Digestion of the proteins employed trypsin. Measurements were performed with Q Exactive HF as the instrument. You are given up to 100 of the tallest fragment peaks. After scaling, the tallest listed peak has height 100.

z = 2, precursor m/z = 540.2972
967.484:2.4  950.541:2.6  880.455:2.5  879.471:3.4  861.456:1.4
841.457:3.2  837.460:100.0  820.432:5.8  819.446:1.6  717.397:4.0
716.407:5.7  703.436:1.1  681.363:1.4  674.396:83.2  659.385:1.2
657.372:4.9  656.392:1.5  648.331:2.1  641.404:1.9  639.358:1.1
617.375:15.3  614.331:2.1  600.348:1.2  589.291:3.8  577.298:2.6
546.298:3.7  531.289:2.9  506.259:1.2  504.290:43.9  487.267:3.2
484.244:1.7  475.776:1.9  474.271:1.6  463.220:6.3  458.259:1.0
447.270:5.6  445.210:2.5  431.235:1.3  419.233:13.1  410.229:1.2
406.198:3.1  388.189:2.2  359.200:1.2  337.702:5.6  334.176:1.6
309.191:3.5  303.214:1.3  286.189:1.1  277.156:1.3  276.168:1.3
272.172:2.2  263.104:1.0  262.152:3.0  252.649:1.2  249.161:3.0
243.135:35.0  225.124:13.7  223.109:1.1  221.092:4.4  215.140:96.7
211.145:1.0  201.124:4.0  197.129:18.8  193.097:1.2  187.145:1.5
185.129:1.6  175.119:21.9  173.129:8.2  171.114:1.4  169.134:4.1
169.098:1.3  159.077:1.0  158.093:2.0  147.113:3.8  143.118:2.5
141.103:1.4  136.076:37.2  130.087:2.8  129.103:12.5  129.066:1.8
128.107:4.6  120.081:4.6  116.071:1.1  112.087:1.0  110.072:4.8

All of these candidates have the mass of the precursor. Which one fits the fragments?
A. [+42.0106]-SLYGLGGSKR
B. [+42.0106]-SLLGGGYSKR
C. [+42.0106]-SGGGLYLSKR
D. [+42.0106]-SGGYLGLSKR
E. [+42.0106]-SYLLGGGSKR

A
The matched b and y ions number 16 for A, 8 for B, 5 for C, 5 for D and 10 for E.

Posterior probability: 90%
Peak identities: {"837.46": "y8", "215.14": "a2", "674.40": "y7", "504.29": "y5", "136.08": "imm(Y)", "243.14": "b2", "175.12": "y1", "617.38": "y6", "225.12": "b2-H2O", "419.23": "y8²⁺", "463.22": "b4", "820.43": "y8-NH3", "447.27": "y4", "337.70": "y7²⁺", "657.37": "y7-NH3", "221.09": "internal YG", "309.19": "y6²⁺", "487.27": "y5-NH3", "406.20": "b3", "249.16": "internal LY-CO", "531.29": "p-H2O²⁺", "950.54": "y9", "445.21": "b4-H2O", "143.12": "internal GL-CO", "388.19": "b3-H2O", "158.09": "y1-NH3", "475.78": "y9²⁺", "334.18": "internal LYG", "819.45": "y8-H2O", "171.11": "internal GL", "303.21": "y2", "277.16": "internal LY", "600.35": "y6-NH3", "410.23": "y8-H2O²⁺", "252.65": "y5²⁺", "193.10": "internal YG-CO", "286.19": "y2-NH3", "112.09": "imm(R-NH3)"}